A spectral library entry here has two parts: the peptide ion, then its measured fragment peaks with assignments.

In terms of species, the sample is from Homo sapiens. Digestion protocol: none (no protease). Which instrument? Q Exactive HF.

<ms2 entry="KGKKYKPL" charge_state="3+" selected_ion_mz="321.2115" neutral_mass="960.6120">
<mz_array>116.071 129.102 132.102 136.076 169.098 178.151 186.124 229.155 247.145 292.166 297.193 314.219 343.202 357.251 380.266 408.261 420.262 425.288 474.308 477.283 520.314 560.354 570.341 588.352 602.405 605.379 648.410 699.420 702.431 716.448 719.451 733.475 770.494 787.520 813.499 815.515 833.526 881.561 898.588 944.594</mz_array>
<intensity_array>9.1 100.0 4.7 5.6 4.6 4.6 19.1 61.7 5.2 18.7 6.2 12.8 7.2 9.9 3.2 3.8 14.0 6.3 4.8 13.9 4.7 5.2 3.7 6.5 4.0 15.9 12.2 4.7 12.2 15.7 5.0 3.2 5.1 15.1 4.4 4.6 21.6 10.2 32.3 15.6</intensity_array>
<ion>"" "" "y(1)" "immonium Y" "b(2)-NH3" "" "b(2)" "y(2)" "" "int(KY)" "b(3)-NH3" "b(3)" "" "y(3)" "" "" "int(KKY)" "b(4)-NH3" "" "int(GKKY)" "y(4)" "" "" "b(5)-NH3" "" "b(5)" "y(5)" "" "" "b(6)-NH3" "" "b(6)" "" "" "b(7)-NH3" "" "y(7)" "" "" ""</ion>
</ms2>
Assignment confidence: 99%

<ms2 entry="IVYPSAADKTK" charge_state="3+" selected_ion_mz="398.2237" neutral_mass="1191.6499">
<mz_array>129.103 136.076 147.113 157.097 183.150 185.093 185.165 213.161 233.129 235.145 238.119 244.130 248.161 261.124 299.178 300.204 327.167 376.257 442.194 454.278 491.284 500.296 528.290 562.321 567.363 570.290 574.285 625.343 633.358 671.338 689.348 702.380 710.433 720.391 730.375 799.434 817.444 945.467 962.497 980.506</mz_array>
<intensity_array>7.1 20.5 2.5 3.0 1.7 3.5 22.9 7.1 4.0 8.7 2.0 2.5 3.0 3.4 2.9 2.7 1.8 4.8 4.1 14.0 4.2 7.6 7.9 10.2 4.4 3.6 3.4 4.3 13.1 2.8 1.7 4.5 3.0 43.3 2.0 10.7 100.0 2.5 2.9 10.5</intensity_array>
<ion>"y(1)-H2O" "immonium Y" "y(1)" "int(PS-CO)" "" "int(PS)" "a(2)" "b(2)" "int(YP-CO)" "" "" "int(DK)" "y(2)" "int(YP)" "" "" "int(PSAA)" "y(3)" "int(PSAAD)" "" "y(4)" "" "" "y(5)" "" "int(PSAADK)" "" "" "y(6)" "" "" "b(7)" "" "y(7)" "" "y(8)-H2O" "y(8)" "" "y(9)-H2O" "y(9)"</ion>
</ms2>
Assignment confidence: 99%